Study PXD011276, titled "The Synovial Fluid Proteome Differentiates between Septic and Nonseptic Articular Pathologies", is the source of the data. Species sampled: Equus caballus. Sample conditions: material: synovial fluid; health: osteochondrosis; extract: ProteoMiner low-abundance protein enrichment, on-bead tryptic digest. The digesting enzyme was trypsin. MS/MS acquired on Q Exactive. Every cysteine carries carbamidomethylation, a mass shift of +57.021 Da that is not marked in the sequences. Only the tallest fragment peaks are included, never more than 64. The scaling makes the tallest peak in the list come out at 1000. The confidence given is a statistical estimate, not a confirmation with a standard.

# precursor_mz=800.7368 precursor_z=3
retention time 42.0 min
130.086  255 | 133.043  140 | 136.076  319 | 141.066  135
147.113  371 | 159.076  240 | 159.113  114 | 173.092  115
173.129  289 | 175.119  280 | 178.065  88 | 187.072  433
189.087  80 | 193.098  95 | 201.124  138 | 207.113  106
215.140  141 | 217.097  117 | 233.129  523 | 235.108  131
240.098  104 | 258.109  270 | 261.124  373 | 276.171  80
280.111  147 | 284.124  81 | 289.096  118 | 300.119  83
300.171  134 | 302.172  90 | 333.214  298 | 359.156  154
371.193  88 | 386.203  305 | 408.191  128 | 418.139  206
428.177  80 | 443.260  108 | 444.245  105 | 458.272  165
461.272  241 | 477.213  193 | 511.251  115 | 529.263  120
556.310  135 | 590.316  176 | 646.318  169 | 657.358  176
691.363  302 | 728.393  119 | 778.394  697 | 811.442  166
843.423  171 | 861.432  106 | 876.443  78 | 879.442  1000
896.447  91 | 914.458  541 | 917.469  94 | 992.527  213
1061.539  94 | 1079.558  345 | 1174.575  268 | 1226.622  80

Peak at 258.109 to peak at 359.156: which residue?
Observed 101.047, residue mass 101.048, matched to threonine (T).

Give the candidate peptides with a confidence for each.
GEATGLKGEAPYFSLTSTEQSVK
Confidence: confident, 99%

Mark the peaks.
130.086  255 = y1-NH3 | 133.043  140 = ? | 136.076  319 = immonium Y | 141.066  135 = ?
147.113  371 = y1 | 159.076  240 = a2 | 159.113  114 = ? | 173.092  115 = internal AT
173.129  289 = internal SL-CO | 175.119  280 = ? | 178.065  88 = ? | 187.072  433 = b2
189.087  80 = internal TS | 193.098  95 = ? | 201.124  138 = internal SL | 207.113  106 = internal FS-CO
215.140  141 = internal LT | 217.097  117 = internal FS-H2O | 233.129  523 = internal PY-CO | 235.108  131 = internal FS
240.098  104 = b3-H2O | 258.109  270 = b3 | 261.124  373 = internal PY | 276.171  80 = ?
280.111  147 = ? | 284.124  81 = ? | 289.096  118 = ? | 300.119  83 = ?
300.171  134 = ? | 302.172  90 = internal SLT | 333.214  298 = y3 | 359.156  154 = b4
371.193  88 = ? | 386.203  305 = internal KGEA | 408.191  128 = internal PYF | 418.139  206 = ?
428.177  80 = ? | 443.260  108 = y4-H2O | 444.245  105 = y4-NH3 | 458.272  165 = ?
461.272  241 = y4 | 477.213  193 = ? | 511.251  115 = b6-H2O | 529.263  120 = b6
556.310  135 = ? | 590.316  176 = y5 | 646.318  169 = ? | 657.358  176 = b7
691.363  302 = y6 | 728.393  119 = ? | 778.394  697 = y7 | 811.442  166 = ?
843.423  171 = b9 | 861.432  106 = y8-H2O | 876.443  78 = ? | 879.442  1000 = y8
896.447  91 = b10-H2O | 914.458  541 = b10 | 917.469  94 = ? | 992.527  213 = y9
1061.539  94 = y10-H2O | 1079.558  345 = y10 | 1174.575  268 = b12 | 1226.622  80 = y11

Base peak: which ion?
The identity of the m/z 879.442 peak is y8: the last 8 residues (TSTEQSVK), charge 1+.

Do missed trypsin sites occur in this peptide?
Missed sites: 1, after K7.